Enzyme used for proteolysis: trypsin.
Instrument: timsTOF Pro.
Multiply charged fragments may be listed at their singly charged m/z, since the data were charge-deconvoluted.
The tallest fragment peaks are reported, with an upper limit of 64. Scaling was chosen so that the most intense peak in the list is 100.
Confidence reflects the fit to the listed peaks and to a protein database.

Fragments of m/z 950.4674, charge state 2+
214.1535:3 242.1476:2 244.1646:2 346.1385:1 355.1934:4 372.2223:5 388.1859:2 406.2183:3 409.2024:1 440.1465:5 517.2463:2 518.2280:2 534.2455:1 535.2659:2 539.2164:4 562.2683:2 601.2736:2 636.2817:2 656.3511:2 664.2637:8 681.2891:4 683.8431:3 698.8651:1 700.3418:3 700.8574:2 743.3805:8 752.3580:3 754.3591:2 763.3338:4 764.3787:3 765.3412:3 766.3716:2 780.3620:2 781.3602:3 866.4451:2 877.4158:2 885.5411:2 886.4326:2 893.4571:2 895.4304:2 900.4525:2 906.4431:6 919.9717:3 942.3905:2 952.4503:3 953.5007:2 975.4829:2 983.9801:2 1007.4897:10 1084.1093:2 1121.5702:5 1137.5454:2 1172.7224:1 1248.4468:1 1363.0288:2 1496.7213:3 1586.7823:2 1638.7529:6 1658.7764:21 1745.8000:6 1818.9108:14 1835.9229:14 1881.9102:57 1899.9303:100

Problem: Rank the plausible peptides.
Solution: QLYEM(ox)VLTYSFHQPK - 99%

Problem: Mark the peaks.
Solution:
214.1535,a2
242.1476,b2
244.1646,y2
355.1934,y3-NH3
372.2223,y3
388.1859,b3-NH3
440.1465,internal YEM(ox)
534.2455,b4
539.2164,internal YEM(ox)V
656.3511,y5
664.2637,b5-NH3
681.2891,b5
683.8431,y11^2+
743.3805,y6
752.3580,a6
763.3338,b6-NH3
780.3620,b6
877.4158,b14^2+
886.4326,y14^2+
893.4571,b7
906.4431,y7
1007.4897,y8
1638.7529,b13-H2O
1658.7764,y13
1899.9303,precursor